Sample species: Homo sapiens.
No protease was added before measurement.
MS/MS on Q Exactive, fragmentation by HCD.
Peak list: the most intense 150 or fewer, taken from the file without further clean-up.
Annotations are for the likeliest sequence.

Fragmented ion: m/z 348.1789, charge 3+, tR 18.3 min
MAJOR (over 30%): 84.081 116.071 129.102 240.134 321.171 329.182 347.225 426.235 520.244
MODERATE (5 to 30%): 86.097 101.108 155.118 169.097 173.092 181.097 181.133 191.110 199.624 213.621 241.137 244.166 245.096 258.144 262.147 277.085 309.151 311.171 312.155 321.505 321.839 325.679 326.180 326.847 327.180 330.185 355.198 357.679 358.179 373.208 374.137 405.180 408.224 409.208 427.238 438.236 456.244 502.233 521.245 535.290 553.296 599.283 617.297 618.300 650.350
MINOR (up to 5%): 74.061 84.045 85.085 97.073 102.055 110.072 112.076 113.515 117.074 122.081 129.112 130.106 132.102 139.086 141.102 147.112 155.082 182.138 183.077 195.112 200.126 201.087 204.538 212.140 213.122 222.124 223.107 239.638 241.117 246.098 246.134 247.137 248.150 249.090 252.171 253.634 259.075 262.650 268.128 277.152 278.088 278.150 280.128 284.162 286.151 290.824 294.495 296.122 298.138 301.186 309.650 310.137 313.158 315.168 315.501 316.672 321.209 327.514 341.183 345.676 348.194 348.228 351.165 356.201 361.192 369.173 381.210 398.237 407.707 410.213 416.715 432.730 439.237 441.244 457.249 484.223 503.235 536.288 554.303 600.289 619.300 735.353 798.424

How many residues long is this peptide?
The peptide has 9 residues.

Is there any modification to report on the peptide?
Yes, modified as follows: oxidation on M6.

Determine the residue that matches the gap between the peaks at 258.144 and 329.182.
They sit 71.038 apart, and that matches alanine (A) (residue mass 71.037).

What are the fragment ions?
* 116.07 = y(1) +P
* 244.17 = y(2) +K
* 373.21 = y(3) +E
* 520.24 = y(4) +M(+15.99)
* 617.30 = y(5) +P
* 309.15 = y(5)++
* 357.68 = y(6)++ +P
* 258.14 = b(2) +KE
* 329.18 = b(3) +A
* 426.24 = b(4) +P
* 213.62 = b(4)++
* 262.15 = b(5)++ +P
* 355.20 = y(3)-H2O
* 456.24 = y(4)-CH4SO
* 502.23 = y(4)-H2O
* 553.30 = y(5)-CH4SO
* 599.28 = y(5)-H2O
* 277.15 = y(5)-CH4SO++
* 650.35 = y(6)-CH4SO
* 325.68 = y(6)-CH4SO++
* 240.13 = b(2)-H2O
* 241.12 = b(2)-NH3
* 311.17 = b(3)-H2O
* 312.16 = b(3)-NH3
* 408.22 = b(4)-H2O
* 409.21 = b(4)-NH3
* 253.63 = b(5)-NH3++
* 101.11 = a(1)
* 301.19 = a(3)
* 398.24 = a(4)
* 326.85 = p-CH4SO+++
* 141.10 = int AP-CO
* 169.10 = int AP
* 173.09 = int EA-CO
* 183.08 = int EA-H2O
* 195.11 = int PP
* 201.09 = int EA
* 245.10 = int PM(+15.99)
* 249.09 = int M(+15.99)E-CO
* 259.08 = int M(+15.99)E-H2O
* 277.09 = int M(+15.99)E
* 280.13 = int EAP-H2O
* 298.14 = int EAP
* 374.14 = int PM(+15.99)E
* 405.18 = int M(+15.99)EK
* 84.05 = imm. E-H2O
* 84.08 = imm. K-NH3
* 102.06 = imm. E
* 85.09 = imm. K-NH3 M+1
* 117.07 = y(1) M+1
* 241.14 = b(2)-H2O M+1
* 246.10 = int PM(+15.99) M+1
* 262.65 = b(5)++ M+1
* 278.09 = int M(+15.99)E M+1
* 309.65 = y(5)++ M+1
* 313.16 = b(3)-NH3 M+1
* 326.18 = y(6)-CH4SO++ M+1
* 327.18 = p-CH4SO+++ M+1
* 327.51 = p-CH4SO+++ M+2
* 330.19 = b(3) M+1
* 356.20 = y(3)-H2O M+1
* 358.18 = y(6)++ M+1
* 410.21 = b(4)-NH3 M+1
* 427.24 = b(4) M+1
* 457.25 = y(4)-CH4SO M+1
* 503.24 = y(4)-H2O M+1
* 521.25 = y(4) M+1
* 554.30 = y(5)-CH4SO M+1
* 600.29 = y(5)-H2O M+1
* 618.30 = y(5) M+1
* 619.30 = y(5) M+2

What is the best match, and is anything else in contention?
KEAPPM(+15.99)EKP [confident, 99%]

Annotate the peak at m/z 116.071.
The peak at m/z 116.071 belongs to y(1), i.e. the last residue (P), charge 1+.

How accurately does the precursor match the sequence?
Calculated m/z: 348.1794; error: -1.5 ppm.